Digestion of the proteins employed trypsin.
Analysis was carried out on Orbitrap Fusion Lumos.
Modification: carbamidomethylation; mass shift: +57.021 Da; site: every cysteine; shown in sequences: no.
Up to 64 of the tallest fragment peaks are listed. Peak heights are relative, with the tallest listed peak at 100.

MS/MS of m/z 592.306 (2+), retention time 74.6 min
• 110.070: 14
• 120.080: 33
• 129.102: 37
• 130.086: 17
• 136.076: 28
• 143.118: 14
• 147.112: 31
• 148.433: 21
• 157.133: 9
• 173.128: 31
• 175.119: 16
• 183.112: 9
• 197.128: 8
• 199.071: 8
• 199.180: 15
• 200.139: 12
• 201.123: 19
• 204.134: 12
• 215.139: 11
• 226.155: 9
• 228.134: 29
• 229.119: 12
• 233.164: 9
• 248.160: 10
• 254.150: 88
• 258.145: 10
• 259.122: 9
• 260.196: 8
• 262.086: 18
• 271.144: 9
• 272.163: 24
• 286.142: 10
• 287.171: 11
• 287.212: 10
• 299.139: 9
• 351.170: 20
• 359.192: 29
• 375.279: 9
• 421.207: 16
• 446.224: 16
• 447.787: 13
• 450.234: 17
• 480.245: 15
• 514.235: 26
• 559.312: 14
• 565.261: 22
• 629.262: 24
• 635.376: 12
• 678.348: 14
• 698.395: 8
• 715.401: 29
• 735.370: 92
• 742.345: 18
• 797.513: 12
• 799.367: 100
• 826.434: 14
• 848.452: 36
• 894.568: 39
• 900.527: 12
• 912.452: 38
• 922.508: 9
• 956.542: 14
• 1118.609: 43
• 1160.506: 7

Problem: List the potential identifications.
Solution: GTLLGLDYM(+15.99)GK, 99%

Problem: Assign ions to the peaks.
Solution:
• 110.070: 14 ?
• 120.080: 33 ?
• 129.102: 37 y1-H2O
• 130.086: 17 y1-NH3
• 136.076: 28 imm(Y)
• 143.118: 14 ?
• 147.112: 31 y1
• 148.433: 21 ?
• 157.133: 9 ?
• 173.128: 31 ?
• 175.119: 16 ?
• 183.112: 9 ?
• 197.128: 8 ?
• 199.071: 8 ?
• 199.180: 15 ?
• 200.139: 12 ?
• 201.123: 19 ?
• 204.134: 12 y2
• 215.139: 11 ?
• 226.155: 9 ?
• 228.134: 29 ?
• 229.119: 12 ?
• 233.164: 9 ?
• 248.160: 10 ?
• 254.150: 88 b3-H2O
• 258.145: 10 ?
• 259.122: 9 ?
• 260.196: 8 ?
• 262.086: 18 ?
• 271.144: 9 ?
• 272.163: 24 b3
• 286.142: 10 GLD internal
• 287.171: 11 y3-CH4SO
• 287.212: 10 ?
• 299.139: 9 ?
• 351.170: 20 y3
• 359.192: 29 ?
• 375.279: 9 ?
• 421.207: 16 ?
• 446.224: 16 ?
• 447.787: 13 ?
• 450.234: 17 y4-CH4SO
• 480.245: 15 ?
• 514.235: 26 y4
• 559.312: 14 ?
• 565.261: 22 y5-CH4SO
• 629.262: 24 y5
• 635.376: 12 ?
• 678.348: 14 y6-CH4SO
• 698.395: 8 ?
• 715.401: 29 ?
• 735.370: 92 y7-CH4SO
• 742.345: 18 y6
• 797.513: 12 ?
• 799.367: 100 y7
• 826.434: 14 ?
• 848.452: 36 y8-CH4SO
• 894.568: 39 ?
• 900.527: 12 ?
• 912.452: 38 y8
• 922.508: 9 ?
• 956.542: 14 ?
• 1118.609: 43 ?
• 1160.506: 7 ?

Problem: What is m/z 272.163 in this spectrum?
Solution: m/z 272.163 = b3; the first 3 residues (GTL), charge 1+.

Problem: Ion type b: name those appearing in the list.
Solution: b3.